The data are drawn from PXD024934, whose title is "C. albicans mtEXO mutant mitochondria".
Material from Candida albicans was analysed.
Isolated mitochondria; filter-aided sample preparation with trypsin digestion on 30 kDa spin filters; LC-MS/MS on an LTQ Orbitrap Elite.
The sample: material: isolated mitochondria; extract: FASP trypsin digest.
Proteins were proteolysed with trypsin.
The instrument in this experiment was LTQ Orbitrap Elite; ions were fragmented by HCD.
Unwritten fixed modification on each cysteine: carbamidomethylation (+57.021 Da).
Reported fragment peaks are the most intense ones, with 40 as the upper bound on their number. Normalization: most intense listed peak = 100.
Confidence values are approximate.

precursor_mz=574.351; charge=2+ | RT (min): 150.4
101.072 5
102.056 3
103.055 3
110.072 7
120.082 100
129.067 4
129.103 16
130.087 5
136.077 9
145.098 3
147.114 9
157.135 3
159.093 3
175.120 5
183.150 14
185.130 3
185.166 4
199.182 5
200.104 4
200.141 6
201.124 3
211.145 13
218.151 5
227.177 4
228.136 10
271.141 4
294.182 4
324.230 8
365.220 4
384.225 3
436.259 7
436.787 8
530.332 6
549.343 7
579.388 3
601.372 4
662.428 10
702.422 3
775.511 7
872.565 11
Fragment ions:
m/z 120.08: immonium F
m/z 129.10: y_1-H2O
m/z 183.15: int PL-CO
m/z 211.15: int PL
m/z 872.57: y_8
m/z 662.43: y_6
m/z 147.11: y_1
m/z 436.79: y_8²⁺
m/z 324.23: int PLL
m/z 775.51: y_7
m/z 549.34: y_5
m/z 436.26: y_4
m/z 130.09: y_1-NH3
m/z 101.07: a_2
m/z 199.18: int LL-CO
m/z 294.18: y_2
m/z 129.07: b_2
m/z 365.22: y_3
m/z 227.18: int LL
m/z 579.39: int PLLIAA
m/z 157.14: int IA-CO
m/z 185.13: int IA
Hits: {"GAFPLLIAAFK": "high"}
Chemical formula: C58H90N12O12 | Theoretical neutral mass: 1146.6801 Da | Share of listed intensity explained: 75% | Bond coverage: 9 of 10 | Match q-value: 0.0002 | Protein: 5'-3' exoribonuclease 1 (KEM1, A0A1D8PFP3) | Species: Candida albicans | Precursor neutral mass: 1146.687 Da
Probable second peptide in the scan: GVINIVSGFGATAGAAIAK, charge 3, m/z 573.00; its peaks: y_2 218.15, b_4 384.23, y_6 530.33, y_7 601.37, y_8 702.42